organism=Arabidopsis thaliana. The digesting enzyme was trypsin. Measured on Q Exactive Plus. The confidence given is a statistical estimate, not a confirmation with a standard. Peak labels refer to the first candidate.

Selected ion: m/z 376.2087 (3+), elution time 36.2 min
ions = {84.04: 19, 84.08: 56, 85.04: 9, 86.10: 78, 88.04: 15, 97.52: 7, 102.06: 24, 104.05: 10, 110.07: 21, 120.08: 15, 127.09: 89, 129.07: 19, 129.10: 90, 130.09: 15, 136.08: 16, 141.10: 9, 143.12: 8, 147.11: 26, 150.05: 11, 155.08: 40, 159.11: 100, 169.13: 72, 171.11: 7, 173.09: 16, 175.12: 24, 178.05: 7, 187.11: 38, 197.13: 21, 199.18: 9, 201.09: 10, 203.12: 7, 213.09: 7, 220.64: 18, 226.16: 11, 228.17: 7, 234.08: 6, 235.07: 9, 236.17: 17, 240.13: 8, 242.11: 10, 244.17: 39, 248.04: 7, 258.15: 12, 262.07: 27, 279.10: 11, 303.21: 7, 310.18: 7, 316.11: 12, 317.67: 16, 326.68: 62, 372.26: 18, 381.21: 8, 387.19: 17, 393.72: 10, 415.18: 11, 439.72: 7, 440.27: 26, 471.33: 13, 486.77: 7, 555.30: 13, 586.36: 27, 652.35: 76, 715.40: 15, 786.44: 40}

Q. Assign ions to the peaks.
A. y1 (147.11), y2 (244.17), y3 (372.26), y4 (471.33), y4++ (236.17), y5 (586.36), y6 (715.40), y7 (786.44), y7++ (393.72), y9++ (486.77), b2 (155.08), b3 (242.11), y1-H2O (129.10), y1-NH3 (130.09), y2-H2O (226.16), a2 (127.09), int. SVA-H2O (240.13), int. SVA (258.15), int. AED (316.11), int. SVAE (387.19), int. VAED (415.18), imm(E-H2O) (84.04), imm(K-NH3) (84.08), imm(D) (88.04), imm(E) (102.06)

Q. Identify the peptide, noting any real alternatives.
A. GPSVAEDVKPK, 99%

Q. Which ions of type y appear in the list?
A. y1, y2, y3, y4, y5, y6, y7 and y9.

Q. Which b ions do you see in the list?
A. b2 and b3.

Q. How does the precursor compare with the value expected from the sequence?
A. The m/z should be 376.2083 in theory, so the error is +1.1 ppm.

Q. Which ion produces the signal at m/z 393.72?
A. What appears at m/z 393.72 is y7++, namely the last 7 residues (AEDVKPK), charge 2+.